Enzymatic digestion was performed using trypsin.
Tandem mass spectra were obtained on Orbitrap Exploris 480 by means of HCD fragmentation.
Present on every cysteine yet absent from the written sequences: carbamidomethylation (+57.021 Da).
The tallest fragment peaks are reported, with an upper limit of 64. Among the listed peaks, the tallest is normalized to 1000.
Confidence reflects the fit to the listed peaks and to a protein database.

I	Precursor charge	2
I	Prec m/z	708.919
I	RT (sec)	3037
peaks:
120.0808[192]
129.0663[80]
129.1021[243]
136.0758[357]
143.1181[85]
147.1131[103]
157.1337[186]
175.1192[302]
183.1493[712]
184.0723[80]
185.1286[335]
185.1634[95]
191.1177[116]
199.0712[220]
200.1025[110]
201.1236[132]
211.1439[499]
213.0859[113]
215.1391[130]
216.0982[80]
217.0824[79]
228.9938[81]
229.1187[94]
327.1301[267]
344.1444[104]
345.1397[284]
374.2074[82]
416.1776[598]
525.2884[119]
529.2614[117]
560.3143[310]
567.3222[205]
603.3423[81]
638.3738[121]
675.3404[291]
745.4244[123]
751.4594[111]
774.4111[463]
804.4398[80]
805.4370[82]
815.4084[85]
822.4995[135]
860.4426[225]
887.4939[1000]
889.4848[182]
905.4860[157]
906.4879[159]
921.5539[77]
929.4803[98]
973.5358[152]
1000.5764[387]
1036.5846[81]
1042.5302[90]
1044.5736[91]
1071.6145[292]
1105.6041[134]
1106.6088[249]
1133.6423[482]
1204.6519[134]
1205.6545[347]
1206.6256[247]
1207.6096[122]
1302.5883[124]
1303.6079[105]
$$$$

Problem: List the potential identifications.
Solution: AIVPDVAIIHVNR
Probability correct: 99%

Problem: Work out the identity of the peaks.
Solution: y10 = 1133.6423; b2 = 185.1286; y1 = 175.1192; y10²⁺ = 567.3222; a2 = 157.1337; y7 = 822.4995; y5 = 638.3738; y4 = 525.2884; y6 = 751.4594; y9 = 1036.5846; y8 = 921.5539

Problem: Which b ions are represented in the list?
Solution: b2.

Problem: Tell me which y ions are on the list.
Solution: y1, y4, y5, y6, y7, y8, y9 and y10.

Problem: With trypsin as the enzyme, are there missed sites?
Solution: The peptide contains none.